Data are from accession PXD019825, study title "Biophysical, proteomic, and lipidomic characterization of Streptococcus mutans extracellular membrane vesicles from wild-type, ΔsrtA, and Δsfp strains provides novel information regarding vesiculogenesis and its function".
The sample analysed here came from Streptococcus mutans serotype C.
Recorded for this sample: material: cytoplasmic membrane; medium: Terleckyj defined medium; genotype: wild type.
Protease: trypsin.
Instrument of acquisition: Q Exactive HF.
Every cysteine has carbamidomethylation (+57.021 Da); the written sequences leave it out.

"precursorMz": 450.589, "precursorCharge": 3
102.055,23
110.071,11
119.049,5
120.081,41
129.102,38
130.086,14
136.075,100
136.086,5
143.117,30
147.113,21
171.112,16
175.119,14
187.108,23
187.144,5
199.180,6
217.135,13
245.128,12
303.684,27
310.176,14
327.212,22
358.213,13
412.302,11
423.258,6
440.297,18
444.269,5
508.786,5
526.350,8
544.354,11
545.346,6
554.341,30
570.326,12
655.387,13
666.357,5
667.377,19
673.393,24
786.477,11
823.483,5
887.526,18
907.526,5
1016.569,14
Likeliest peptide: YGIETLEQLRK (90%)
Modified residues: none; Molecular formula: C60H100N16O19; Explained intensity: 44%; Bonds covered: 6 of 10; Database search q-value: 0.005; Protein match: Dihydroorotate dehydrogenase (pyrD, A0AAX1K3T9); Residues: 294-304; Precursor neutral mass: 1348.745 Da
Ions assigned: 102.055 Imm-E, 129.102 y1-H2O+, 130.086 y1-NH3+, 136.075 Imm-Y, 147.113 y1+, 444.269 y7++, 508.786 y8++, 544.354 y4+, 655.387 y5-H2O+, 673.393 y5+, 786.477 y6+, 887.526 y7+, 1016.569 y8+
Probably mixed in: RLGINEPFLYK, charge 3, m/z 450.59; its peaks: 310.176 y2+, 327.212 b3+, 423.258 y3+, 440.297 b4+, 554.341 b5+, 570.326 y4+, 667.377 y5+